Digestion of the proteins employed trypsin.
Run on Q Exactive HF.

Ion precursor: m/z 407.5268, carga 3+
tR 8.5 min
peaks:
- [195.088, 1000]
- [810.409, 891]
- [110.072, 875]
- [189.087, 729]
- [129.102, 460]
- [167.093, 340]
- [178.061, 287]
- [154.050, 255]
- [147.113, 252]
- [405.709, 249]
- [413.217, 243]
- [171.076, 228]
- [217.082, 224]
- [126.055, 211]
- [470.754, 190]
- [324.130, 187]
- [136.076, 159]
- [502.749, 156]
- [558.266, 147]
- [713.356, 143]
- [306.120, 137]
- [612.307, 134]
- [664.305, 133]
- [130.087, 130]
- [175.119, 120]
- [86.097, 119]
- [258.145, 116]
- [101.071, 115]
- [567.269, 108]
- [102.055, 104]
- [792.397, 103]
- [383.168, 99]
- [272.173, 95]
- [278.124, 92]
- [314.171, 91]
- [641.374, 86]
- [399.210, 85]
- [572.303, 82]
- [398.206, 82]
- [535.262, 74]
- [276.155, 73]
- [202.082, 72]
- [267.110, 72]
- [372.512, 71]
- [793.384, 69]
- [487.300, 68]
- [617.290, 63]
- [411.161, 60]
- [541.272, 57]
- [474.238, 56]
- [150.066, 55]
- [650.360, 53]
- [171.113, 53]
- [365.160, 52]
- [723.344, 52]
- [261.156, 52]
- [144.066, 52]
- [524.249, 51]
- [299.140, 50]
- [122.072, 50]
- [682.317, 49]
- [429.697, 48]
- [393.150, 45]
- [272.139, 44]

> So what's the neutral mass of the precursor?
Neutral mass: 1219.559 Da; formula: (m/z − 1.00728) × 3.

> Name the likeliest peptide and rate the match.
- SEGHPTAQHEK: very high, 99%

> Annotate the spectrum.
147.113 y1+; 276.155 y2+; 413.217 y3+; 541.272 y4+; 612.307 y5+; 713.356 y6+; 810.409 y7+; 405.709 y7++; 474.238 y8++; 502.749 y9++; 567.269 y10++; 217.082 b2+; 411.161 b4+; 129.102 y1-H2O+; 130.087 y1-NH3+; 258.145 y2-H2O+; 524.249 y4-NH3+; 792.397 y7-H2O+; 793.384 y7-NH3+; 558.266 y10-H2O++; 393.150 b4-H2O+; 189.087 a2+; 383.168 a4+; 167.093 internal GH-CO; 195.088 internal GH; 267.110 internal HE; 306.120 internal EGH-H2O; 324.130 internal EGH; 398.206 internal PTAQ; 535.262 internal PTAQH; 664.305 internal PTAQHE; 101.071 imm. Q; 102.055 imm. E; 110.072 imm. H

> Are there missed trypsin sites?
The peptide contains none.